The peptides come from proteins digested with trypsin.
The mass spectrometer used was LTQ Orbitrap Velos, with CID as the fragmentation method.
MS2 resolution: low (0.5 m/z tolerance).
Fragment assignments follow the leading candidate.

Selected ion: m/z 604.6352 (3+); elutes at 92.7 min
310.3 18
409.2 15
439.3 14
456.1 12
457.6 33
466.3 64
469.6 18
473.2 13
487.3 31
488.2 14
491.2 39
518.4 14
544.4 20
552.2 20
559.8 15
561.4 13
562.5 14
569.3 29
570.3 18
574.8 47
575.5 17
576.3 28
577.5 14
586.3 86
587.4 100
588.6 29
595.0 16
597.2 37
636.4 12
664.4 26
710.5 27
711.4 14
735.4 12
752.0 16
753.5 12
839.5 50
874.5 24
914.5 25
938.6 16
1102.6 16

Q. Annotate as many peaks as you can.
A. y2 +YK (310.3), y3 +V (409.2), y4 +G (466.3), y5 +M (597.2), y6 +L (710.5), y7 +E (839.5), y8 +V (938.6), y10^2+ +PL (574.8), b6 (664.4), b8 +PL (874.5), b9^2+ +V (487.3), b10 +E (1102.6), b14^2+ (752.0)

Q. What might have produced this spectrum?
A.
* EC[Carbamidomethyl]TTTAPLVELMGVYK - 0.99

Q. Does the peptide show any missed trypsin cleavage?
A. There are none.

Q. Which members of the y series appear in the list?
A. y2, y3, y4, y5, y6, y7, y8 and y10.

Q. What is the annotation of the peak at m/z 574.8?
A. That's y10^2+ at m/z 574.8, in other words the last 10 residues (PLVELMGVYK), charge 2+.